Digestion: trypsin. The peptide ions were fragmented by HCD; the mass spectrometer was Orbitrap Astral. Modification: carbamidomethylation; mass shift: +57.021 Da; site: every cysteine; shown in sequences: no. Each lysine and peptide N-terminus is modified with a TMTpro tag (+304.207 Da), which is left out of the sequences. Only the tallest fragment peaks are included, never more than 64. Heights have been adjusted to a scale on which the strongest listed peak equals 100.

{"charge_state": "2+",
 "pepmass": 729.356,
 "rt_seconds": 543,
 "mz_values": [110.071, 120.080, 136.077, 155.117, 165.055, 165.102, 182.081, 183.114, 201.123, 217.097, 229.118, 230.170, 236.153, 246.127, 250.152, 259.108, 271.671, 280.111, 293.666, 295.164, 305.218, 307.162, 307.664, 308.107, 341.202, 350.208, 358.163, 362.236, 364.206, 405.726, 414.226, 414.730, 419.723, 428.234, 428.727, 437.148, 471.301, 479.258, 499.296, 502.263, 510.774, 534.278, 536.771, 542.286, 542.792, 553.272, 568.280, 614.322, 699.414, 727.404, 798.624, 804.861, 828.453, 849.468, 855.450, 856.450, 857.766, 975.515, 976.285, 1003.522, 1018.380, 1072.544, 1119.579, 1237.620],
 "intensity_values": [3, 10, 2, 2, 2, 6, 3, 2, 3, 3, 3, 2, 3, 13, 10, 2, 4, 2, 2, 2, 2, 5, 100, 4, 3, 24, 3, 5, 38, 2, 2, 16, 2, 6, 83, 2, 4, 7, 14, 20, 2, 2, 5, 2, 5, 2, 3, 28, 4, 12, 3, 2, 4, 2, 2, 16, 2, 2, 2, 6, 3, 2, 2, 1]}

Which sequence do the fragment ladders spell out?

The precursor, m/z 729.356 with charge state 2+, has neutral mass 1456.697 Da.

b ladder (N-terminus first), start = proton (1.007):
b1 362.236: +361.229 = G with the terminal +304.21
b2 499.296: +137.060 = H
b3 614.322: +115.026 = D
b4 727.404: +113.082 = L/I
b5 856.450: +129.046 = E
b6 1003.522: +147.072 = F
MH+ - H2O - last b ion: 436.17 = a gap of unknown composition

What the steps support is GHDLEF[436.17 Da]; they leave the rest open. Each L may be isoleucine.

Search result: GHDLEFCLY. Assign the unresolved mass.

C[Carbamidomethyl]LY accounts for the 436.17 gap (calc. 436.178).
The peptide's calculated mass is 1456.698 Da.

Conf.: firm
Annotation:
182.08	y1
295.16	y2
362.24	b1
499.30	b2
614.32	b3
727.40	b4
364.21	b4++
856.45	b5
428.73	b5++
1003.52	b6
502.26	b6++
419.72	b5-H2O++
471.30	a2
699.41	a4
828.45	a5
201.12	internal DL-CO
229.12	internal DL
280.11	internal FC-CO
308.11	internal FC
358.16	internal DLE
437.15	internal EFC
110.07	imm(H)
120.08	imm(F)
136.08	imm(Y)